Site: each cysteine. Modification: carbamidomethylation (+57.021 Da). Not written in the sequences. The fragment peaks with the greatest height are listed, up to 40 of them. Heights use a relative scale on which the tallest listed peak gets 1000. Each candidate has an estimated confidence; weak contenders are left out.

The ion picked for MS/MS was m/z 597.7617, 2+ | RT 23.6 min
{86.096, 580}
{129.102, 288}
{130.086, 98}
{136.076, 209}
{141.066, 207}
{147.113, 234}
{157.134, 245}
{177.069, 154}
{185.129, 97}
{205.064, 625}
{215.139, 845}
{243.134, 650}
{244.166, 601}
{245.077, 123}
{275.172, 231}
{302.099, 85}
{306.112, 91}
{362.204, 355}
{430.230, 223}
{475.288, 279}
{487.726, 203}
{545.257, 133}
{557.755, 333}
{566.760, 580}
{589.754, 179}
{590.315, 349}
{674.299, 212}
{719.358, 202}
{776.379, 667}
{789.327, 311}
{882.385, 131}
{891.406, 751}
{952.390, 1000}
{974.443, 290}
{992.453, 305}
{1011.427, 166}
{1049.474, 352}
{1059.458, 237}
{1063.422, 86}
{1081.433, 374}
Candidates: {"IEYDEDGEPK": "confident"}
Mods: none | Formula: C51H75N11O22 | Precursor error: +0.0 ppm | Intensity explained: 46% | Backbone bonds with an ion: 8 of 9 | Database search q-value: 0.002
Fragment assignments:
  86.096 immonium L/I
  129.102 y_1-H2O
  130.086 y_1-NH3
  136.076 immonium Y
  147.113 y_1
  215.139 a_2
  243.134 b_2
  244.166 y_2
  245.077 internal DE
  302.099 internal EDG
  430.230 y_4
  545.257 y_5
  674.299 y_6
  789.327 y_7
  952.390 y_8
  1063.422 y_9-H2O
  1081.433 y_9

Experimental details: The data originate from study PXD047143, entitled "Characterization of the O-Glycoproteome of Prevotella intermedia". Species of origin: Prevotella intermedia ATCC 25611 = DSM 20706. Sample details: strain: ATCC 25611. Proteins were digested with trypsin. Instrument used: Orbitrap Fusion Lumos.